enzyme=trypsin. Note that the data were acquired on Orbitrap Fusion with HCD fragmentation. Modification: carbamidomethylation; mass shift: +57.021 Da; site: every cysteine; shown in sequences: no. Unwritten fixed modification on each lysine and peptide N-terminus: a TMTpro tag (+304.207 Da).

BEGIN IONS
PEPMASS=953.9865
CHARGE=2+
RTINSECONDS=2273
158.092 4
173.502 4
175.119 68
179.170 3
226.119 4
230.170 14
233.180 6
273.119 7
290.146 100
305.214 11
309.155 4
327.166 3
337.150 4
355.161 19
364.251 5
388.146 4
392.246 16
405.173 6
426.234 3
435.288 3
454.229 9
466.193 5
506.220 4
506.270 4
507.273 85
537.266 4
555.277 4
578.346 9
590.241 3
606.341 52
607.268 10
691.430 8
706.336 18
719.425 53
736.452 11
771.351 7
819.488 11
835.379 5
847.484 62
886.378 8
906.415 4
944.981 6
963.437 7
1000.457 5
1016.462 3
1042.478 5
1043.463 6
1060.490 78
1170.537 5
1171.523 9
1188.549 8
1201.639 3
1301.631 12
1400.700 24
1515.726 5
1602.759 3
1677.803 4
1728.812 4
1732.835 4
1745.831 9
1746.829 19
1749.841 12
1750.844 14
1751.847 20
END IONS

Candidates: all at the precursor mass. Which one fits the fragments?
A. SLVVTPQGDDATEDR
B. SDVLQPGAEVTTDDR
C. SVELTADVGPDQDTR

Option B: SDVLQPGAEVTTDDR.

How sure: 99%
Interpreted peaks: 175.119 (y1), 290.146 (y2), 405.173 (y3), 506.220 (y4), 607.268 (y5), 706.336 (y6), 835.379 (y7), 906.415 (y8), 963.437 (y9), 1060.490 (y10), 1188.549 (y11), 1301.631 (y12), 1400.700 (y13), 1515.726 (y14), 392.246 (b1), 507.273 (b2), 606.341 (b3), 719.425 (b4), 847.484 (b5), 1201.639 (b9), 158.092 (y1-17), 273.119 (y2-17), 388.146 (y3-17), 590.241 (y5-17), 1042.478 (y10-18), 1043.463 (y10-17), 1170.537 (y11-18), 1171.523 (y11-17), 364.251 (a1), 578.346 (a3), 691.430 (a4), 819.488 (a5), 944.981 (prec-18(2+)), 226.119 (int. QP), 355.161 (int. PGAE), 454.229 (int. PGAEV), 555.277 (int. PGAEVT), 305.214 (tag ion)